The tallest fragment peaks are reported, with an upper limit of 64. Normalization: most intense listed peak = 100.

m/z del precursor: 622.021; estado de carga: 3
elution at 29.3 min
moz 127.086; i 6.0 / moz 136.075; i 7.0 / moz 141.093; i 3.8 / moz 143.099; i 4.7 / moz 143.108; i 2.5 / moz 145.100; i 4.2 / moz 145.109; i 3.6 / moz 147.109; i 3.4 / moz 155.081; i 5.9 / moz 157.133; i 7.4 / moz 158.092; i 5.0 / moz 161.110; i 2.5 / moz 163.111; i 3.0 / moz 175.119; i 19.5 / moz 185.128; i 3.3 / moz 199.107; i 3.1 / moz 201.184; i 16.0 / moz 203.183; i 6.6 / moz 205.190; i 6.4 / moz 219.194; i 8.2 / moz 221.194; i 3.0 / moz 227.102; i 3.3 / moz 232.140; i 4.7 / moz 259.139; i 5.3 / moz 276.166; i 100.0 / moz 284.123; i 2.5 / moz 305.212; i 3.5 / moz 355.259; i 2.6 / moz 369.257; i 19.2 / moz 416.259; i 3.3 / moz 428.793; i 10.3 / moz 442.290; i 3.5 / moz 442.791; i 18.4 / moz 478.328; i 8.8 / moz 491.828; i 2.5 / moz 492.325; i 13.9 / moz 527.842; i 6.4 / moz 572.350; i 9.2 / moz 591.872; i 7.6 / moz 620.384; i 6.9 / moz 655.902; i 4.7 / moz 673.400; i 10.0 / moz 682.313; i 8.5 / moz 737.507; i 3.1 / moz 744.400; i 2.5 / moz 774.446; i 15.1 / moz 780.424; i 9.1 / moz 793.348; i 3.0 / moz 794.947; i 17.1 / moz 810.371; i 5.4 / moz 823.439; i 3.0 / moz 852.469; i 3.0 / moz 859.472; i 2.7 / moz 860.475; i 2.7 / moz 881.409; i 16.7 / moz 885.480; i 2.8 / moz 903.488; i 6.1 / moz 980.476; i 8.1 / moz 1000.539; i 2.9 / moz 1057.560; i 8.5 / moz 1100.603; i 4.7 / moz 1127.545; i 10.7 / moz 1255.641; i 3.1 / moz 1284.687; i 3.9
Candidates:
1. [+304.2054]-K[+304.2054]FVAQGAYDTR (confidence 0.99)
Mods: an iTRAQ 8-plex tag on the N-terminus and an iTRAQ 8-plex tag on K1 | Share of listed intensity explained: 56% | Neutral mass: 1863.041 Da
Ion assignments: 136.075 -> imm(Y); 158.092 -> y1-NH3; 175.119 -> y1; 259.139 -> y2-NH3; 276.166 -> y2; 305.212 -> cleaved tag; 369.257 -> b1^2; 442.791 -> b2^2; 492.325 -> b3^2; 527.842 -> b4^2; 591.872 -> b5^2; 620.384 -> b6^2; 655.902 -> b7^2; 682.313 -> y6; 737.507 -> b1; 793.348 -> y7-NH3; 794.947 -> b9^2; 810.371 -> y7; 881.409 -> y8; 980.476 -> y9; 1127.545 -> y10

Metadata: The biological material was derived from Triticum aestivum. Proteolysis: trypsin. Source instrument: Q Exactive HF.